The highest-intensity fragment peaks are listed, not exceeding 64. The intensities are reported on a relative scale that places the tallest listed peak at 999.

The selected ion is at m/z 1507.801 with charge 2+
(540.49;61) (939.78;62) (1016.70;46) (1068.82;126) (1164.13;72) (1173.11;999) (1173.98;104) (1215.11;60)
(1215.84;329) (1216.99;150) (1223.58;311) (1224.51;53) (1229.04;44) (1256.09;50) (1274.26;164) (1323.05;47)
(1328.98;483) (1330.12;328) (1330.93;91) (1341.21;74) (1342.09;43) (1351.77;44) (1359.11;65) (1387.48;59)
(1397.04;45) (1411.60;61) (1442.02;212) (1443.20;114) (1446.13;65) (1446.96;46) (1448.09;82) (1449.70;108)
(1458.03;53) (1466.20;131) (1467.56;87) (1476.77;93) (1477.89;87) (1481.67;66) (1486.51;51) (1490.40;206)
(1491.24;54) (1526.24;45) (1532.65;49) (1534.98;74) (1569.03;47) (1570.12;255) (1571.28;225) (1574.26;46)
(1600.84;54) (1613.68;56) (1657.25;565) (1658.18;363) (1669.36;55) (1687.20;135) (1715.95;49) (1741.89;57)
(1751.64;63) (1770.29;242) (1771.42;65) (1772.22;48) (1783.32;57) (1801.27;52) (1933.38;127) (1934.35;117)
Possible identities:
1. ELLITTPGLGSYISGAILFEETLYQSAK (prob. 90%)
Theoretical neutral mass: 3013.5900 Da
Share of listed intensity explained: 66%
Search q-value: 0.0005
Protein's organism: Selaginella moellendorffii
Measured neutral mass: 3013.587 Da
Residues the ladder does not order: E1-T5, P7-S11, G15-A16, E21-K28
Assigned peaks:
939.78,y8
1068.82,y9
1173.11,y22++
1215.84,y10
1216.99,y10 isotope
1223.58,y23++
1328.98,y11
1330.12,y11 isotope
1359.11,b13
1442.02,y12
1443.20,y12 isotope
1446.13,b14
1446.96,b14 isotope
1570.12,y14
1571.28,y14 isotope
1574.26,b16
1657.25,y15
1658.18,y15 isotope
1687.20,b17
1770.29,y16
1771.42,y16 isotope
1933.38,y17
1934.35,y17 isotope

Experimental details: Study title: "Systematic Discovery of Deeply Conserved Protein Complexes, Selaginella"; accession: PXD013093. The sample was taken from Selaginella moellendorffii. Recorded for this sample: run type: fraction series; material: green tissue; extract: native protein extract, size exclusion chromatography; fraction: SEC fraction 23. The protease used was trypsin. The measurements were made on Orbitrap Fusion Lumos. Low-resolution MS/MS; allow 0.5 m/z on fragment masses.